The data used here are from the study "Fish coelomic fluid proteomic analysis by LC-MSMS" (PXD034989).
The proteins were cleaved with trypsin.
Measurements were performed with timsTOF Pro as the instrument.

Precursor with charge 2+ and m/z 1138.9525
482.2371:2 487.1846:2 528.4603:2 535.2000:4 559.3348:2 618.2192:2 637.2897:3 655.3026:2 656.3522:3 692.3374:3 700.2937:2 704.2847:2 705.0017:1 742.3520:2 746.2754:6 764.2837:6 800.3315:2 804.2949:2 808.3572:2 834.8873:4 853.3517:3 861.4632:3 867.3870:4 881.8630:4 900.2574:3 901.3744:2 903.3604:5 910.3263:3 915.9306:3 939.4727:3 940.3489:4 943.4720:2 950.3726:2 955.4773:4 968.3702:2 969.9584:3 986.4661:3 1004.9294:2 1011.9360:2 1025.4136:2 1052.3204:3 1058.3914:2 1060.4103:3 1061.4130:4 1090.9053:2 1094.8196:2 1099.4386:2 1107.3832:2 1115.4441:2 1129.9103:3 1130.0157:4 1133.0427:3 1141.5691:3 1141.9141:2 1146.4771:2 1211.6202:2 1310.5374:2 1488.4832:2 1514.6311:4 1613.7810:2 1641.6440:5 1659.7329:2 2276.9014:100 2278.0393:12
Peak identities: y4 (482.24); b6-NH3 (618.22); b7-H2O (746.28); b7 (764.28); y7 (800.33); b8-NH3 (804.29); y8 (901.37); b9-H2O (950.37); b9 (968.37); y9 (1061.41); b10 (1115.44); parent (2276.90)
Peptide: GTC(cam)TNTEGFFTC(cam)TTC(cam)GSGYR
Reliability: fairly high, 90%
Calculated mass: 2275.8933 Da
Cleavages seen: 7 of 19
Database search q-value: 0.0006
From protein: Latent-transforming growth factor beta-binding protein 1 (LOC115162343, A0A673Y5A8)
Position in protein: 1305-1324